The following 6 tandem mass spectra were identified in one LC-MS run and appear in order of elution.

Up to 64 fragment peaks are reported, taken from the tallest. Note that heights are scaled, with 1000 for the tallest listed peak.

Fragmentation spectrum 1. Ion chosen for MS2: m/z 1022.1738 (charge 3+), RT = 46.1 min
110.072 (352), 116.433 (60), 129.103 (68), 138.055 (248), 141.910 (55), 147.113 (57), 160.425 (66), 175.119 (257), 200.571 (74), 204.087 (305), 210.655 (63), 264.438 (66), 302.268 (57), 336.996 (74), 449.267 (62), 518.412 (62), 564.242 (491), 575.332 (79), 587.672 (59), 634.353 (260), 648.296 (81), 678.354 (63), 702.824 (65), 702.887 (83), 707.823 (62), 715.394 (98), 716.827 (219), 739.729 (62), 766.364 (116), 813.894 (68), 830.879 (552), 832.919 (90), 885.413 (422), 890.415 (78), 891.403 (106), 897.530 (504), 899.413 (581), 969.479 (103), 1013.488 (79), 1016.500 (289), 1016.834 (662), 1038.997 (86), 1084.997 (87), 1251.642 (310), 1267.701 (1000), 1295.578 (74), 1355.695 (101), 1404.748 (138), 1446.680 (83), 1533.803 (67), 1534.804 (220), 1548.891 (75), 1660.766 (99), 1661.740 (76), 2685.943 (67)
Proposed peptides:
- RYEDGTISSNATHVEHPLC[+57.0215]PPKPGFVR	90%
Mods: carbamidomethylation on C19; Mass error: +0.4 ppm; Backbone bonds with an ion: 9 of 26
Ion assignments: y1 175.119; y5 575.332; y8 897.530; y8 2+ 449.267; y11 1267.701; y11 2+ 634.353; y12 1404.748; y12 2+ 702.887; y13 1533.803; b4 564.242; b12 1295.578; b12 2+ 648.296; b13 2+ 716.827; b14 2+ 766.364; b15 1660.766; b15 2+ 830.879; b16 2+ 899.413; b13-H2O 2+ 707.823; b16-H2O 2+ 890.415; p-NH3 3+ 1016.500; imm H 110.072; p-NH3 3+ isotope 1016.834

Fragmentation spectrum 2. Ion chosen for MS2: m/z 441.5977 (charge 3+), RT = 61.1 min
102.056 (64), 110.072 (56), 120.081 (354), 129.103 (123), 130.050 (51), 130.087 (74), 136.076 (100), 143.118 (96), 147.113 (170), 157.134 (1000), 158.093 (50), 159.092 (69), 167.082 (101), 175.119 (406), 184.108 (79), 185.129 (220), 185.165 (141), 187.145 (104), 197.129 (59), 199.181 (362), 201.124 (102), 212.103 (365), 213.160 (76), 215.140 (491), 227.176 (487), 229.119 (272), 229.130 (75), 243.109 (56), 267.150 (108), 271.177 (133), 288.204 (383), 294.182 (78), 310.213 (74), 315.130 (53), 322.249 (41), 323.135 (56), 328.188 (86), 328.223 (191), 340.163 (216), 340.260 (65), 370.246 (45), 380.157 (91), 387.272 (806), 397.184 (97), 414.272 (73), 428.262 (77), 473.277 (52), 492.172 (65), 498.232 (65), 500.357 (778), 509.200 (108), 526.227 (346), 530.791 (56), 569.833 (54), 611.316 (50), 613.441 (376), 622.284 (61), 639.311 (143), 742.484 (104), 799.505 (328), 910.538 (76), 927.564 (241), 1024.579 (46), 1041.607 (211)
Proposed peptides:
- AIPNQGEILVIR	99%
Mods: none; Mass error: -0.4 ppm; Backbone bonds with an ion: 10 of 11
Ion assignments: y1 175.119; y2 288.204; y3 387.272; y4 500.357; y5 613.441; y6 742.484; y7 799.505; y8 927.564; y9 1041.607; y10 2+ 569.833; b2 185.129; y1-NH3 158.093; y2-NH3 271.177; y3-NH3 370.246; y8-NH3 910.538; y9-NH3 1024.579; a2 157.134; internal-PN-CO 184.108; internal-LV-CO 185.165; internal-IL-CO 199.181; internal-PN 212.103; internal-LV 213.160; internal-IL 227.176; internal-NQ 243.109; internal-QGE 315.130; internal-PNQ 340.163; internal-PNQG 397.184; internal-PNQGE 526.227; internal-PNQGEI 639.311; imm E 102.056

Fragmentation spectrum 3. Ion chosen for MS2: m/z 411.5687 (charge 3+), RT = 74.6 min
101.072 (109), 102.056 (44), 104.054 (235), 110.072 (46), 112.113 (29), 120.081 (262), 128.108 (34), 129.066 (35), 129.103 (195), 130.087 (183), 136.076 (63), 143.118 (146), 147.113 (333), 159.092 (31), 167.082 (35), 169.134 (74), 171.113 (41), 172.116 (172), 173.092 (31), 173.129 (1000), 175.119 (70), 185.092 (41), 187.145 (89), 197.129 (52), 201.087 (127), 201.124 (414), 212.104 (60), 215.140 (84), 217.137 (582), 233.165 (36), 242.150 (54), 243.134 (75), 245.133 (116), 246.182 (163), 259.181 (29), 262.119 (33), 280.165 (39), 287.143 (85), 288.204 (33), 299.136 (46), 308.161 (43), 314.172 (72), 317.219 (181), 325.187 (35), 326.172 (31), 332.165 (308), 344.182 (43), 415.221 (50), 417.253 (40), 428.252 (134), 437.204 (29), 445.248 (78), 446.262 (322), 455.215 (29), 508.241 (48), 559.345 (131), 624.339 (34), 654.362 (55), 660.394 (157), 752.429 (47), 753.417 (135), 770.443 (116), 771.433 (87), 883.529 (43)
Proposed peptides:
- SLMIQTLEAVK	99%
Mods: none; Mass error: -0.3 ppm; Backbone bonds with an ion: 9 of 10
Ion assignments: y1 147.113; y2 246.182; y3 317.219; y4 446.262; y5 559.345; y6 660.394; b2 201.124; b3 332.165; b4 445.248; y1-H2O 129.103; y1-NH3 130.087; y4-H2O 428.252; y7-H2O 770.443; y7-NH3 771.433; y8-H2O 883.529; a2 173.129; a4 417.253; internal-AV-CO 143.118; internal-AV 171.113; internal-EA-CO 173.092; internal-TL-CO 187.145; internal-TL-H2O 197.129; internal-EA 201.087; internal-TL 215.140; internal-LM-CO 217.137; internal-IQ 242.150; internal-LE 243.134; internal-LM 245.133; internal-LEA 314.172; internal-TLE-H2O 326.172; internal-TLE 344.182; internal-TLEA 415.221; imm Q 101.072; imm E 102.056; imm M 104.054

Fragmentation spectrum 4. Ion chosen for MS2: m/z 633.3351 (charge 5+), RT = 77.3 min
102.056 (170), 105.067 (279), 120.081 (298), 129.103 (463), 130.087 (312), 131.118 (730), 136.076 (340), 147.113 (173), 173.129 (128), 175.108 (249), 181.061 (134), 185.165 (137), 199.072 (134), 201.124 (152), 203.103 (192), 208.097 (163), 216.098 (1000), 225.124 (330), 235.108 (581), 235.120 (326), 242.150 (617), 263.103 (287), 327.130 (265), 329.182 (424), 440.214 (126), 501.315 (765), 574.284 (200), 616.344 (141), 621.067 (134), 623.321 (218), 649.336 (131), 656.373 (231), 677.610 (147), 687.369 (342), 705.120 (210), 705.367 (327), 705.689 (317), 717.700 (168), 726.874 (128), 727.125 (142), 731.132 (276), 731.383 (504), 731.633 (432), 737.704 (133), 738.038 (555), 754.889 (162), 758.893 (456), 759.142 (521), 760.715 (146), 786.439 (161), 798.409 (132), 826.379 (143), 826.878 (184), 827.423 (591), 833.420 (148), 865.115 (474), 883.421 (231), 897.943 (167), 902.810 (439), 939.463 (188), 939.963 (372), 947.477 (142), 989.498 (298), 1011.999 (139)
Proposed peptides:
- LQSQLLSLEKEVEEYKNFRPDDPTRK	99%
Mods: none; Mass error: +1.1 ppm; Backbone bonds with an ion: 17 of 25
Ion assignments: y1 147.113; y4 501.315; y5 616.344; y10 2+ 623.321; y11 2+ 687.369; y13 2+ 833.420; y14 2+ 897.943; y15 2+ 947.477; y16 2+ 1011.999; y17 3+ 717.700; y18 3+ 760.715; y19 3+ 798.409; y20 3+ 827.423; y21 3+ 865.115; y22 3+ 902.810; b2 242.150; b3 329.182; y1-H2O 129.103; y1-NH3 130.087; b2-NH3 225.124; b4-NH3 440.214; imm E 102.056; imm F 120.081; imm Y 136.076

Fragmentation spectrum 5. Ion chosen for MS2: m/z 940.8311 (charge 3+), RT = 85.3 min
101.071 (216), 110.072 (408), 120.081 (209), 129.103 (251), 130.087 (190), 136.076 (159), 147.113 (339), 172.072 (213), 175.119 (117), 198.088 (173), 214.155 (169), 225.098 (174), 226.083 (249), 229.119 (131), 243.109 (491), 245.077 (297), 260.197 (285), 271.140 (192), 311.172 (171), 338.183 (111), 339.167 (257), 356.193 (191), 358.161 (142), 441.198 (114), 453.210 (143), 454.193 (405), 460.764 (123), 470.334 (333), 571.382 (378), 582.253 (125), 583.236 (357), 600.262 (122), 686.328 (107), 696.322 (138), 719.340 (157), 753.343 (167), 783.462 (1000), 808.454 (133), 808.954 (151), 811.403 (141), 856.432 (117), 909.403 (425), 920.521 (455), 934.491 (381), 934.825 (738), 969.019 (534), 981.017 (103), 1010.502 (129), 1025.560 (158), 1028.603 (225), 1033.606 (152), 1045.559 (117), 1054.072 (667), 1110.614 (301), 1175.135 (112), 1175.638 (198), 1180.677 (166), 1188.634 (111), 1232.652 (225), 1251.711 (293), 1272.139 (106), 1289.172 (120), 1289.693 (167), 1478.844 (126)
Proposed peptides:
- QNLDELGIGTYHNIAFIHPDTPIIK isolated at M+1	90%
Mods: none; Backbone bonds with an ion: 18 of 24
Ion assignments: y1 147.113; y2 260.197; y4 470.334; y5 571.382; y7 783.462; y8 920.521; y8 2+ 460.764; y9 1033.606; y10 1180.677; y11 1251.711; y13 1478.844; y14 2+ 808.454; y17 2+ 969.019; y18 2+ 1025.560; y19 2+ 1054.072; y20 2+ 1110.614; y21 2+ 1175.135; y22 2+ 1232.652; b2 243.109; b3 356.193; b5 600.262; y1-H2O 129.103; y1-NH3 130.087; y19-NH3 2+ 1045.559; b2-H2O 225.098; b2-NH3 226.083; b3-H2O 338.183; b3-NH3 339.167; b4-H2O 453.210; b4-NH3 454.193; b5-H2O 582.253; b5-NH3 583.236; b6-NH3 696.322; b7-NH3 753.343; b13-H2O 2+ 719.340; b15-H2O 2+ 811.403; b18-NH3 2+ 1010.502; b23-NH3 2+ 1272.139; a1 101.071; p-H2O 3+ 934.491; p-NH3 3+ 934.825; internal-LD 229.119; internal-DE 245.077; internal-LDE 358.161; imm H 110.072; imm F 120.081; imm Y 136.076; y14 2+ isotope 808.954; y21 2+ isotope 1175.638

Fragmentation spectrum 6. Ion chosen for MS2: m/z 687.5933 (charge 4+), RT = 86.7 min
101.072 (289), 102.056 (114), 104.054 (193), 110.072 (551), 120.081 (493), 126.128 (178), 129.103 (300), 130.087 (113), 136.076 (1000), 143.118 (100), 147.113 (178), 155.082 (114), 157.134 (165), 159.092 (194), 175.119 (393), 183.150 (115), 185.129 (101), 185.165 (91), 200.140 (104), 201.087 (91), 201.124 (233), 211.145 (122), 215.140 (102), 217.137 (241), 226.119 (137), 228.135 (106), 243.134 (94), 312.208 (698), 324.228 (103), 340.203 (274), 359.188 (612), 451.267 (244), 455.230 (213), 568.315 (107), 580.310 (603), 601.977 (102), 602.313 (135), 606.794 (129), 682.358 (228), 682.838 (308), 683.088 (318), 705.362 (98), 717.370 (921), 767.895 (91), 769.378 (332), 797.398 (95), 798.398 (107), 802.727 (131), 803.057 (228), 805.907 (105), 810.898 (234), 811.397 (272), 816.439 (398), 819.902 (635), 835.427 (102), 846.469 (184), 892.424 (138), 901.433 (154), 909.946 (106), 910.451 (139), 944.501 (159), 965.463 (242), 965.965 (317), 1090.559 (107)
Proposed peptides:
- [+42.0106]-IWDLNMENRPVETYQVHEYLR	90%
Mods: acetylation on the N-terminus; Mass error: +9.7 ppm; Backbone bonds with an ion: 8 of 20
Ion assignments: y1 175.119; y3 451.267; y4 580.310; y5 717.370; y5 2+ 359.188; y6 816.439; y7 944.501; y14 3+ 601.977; y19 3+ 802.727; p-H2O 4+ 683.088; imm Q 101.072; imm E 102.056; imm M 104.054; imm H 110.072; imm Y 136.076; imm W 159.092; y14 3+ isotope 602.313; y19 3+ isotope 803.057

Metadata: The material is from Homo sapiens. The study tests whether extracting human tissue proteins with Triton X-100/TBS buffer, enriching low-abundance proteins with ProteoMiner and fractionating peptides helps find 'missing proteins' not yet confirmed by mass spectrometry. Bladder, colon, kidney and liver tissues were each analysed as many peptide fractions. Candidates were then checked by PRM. Sample conditions: material: bladder tissue; method: LC-MS/MS, Q Exactive HF. enzyme=trypsin. The technique used to fragment the peptides was HCD.